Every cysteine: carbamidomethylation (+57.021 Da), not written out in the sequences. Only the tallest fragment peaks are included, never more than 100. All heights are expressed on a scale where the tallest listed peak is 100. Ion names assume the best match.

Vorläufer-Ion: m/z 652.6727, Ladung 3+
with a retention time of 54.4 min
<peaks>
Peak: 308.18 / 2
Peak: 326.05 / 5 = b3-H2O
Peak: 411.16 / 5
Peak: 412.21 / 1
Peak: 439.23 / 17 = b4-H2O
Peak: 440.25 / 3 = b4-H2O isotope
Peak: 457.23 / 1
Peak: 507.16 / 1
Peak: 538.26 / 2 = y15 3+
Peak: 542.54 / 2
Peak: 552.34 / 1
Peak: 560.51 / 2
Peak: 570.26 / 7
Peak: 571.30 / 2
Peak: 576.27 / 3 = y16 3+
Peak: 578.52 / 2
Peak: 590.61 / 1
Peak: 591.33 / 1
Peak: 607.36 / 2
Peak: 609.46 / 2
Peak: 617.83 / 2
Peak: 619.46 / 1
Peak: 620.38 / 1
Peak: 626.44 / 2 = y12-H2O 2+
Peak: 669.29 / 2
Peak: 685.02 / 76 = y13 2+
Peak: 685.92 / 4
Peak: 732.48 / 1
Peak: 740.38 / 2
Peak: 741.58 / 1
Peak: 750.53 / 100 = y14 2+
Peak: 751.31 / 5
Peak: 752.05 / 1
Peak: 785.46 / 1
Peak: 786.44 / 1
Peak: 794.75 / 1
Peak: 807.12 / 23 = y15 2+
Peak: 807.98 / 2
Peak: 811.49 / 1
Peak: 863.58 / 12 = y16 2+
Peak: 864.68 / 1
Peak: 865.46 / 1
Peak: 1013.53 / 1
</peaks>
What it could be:
* ETLLMVNAAAMAHQTLNK (very strong, 99%)
Modified residues: none; Elemental formula: C83H142N24O26S2; Theoretical neutral mass: 1954.9969 Da; Error: -0.3 ppm; Backbone bonds with an ion: 4 of 17; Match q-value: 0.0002; Organism: Trypanosoma cruzi; Observed mass: 1954.996 Da; Order not fixed by the main ion series: E1-T2, V6-K18

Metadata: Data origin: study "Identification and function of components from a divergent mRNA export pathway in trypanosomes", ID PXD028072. organism=Trypanosoma cruzi Dm28c. Conditions of this sample: strain: Dm28c; genotype: wild type. Protein cleavage by trypsin. Measured on LTQ Orbitrap XL ETD. MS2 resolution: low (0.5 m/z tolerance).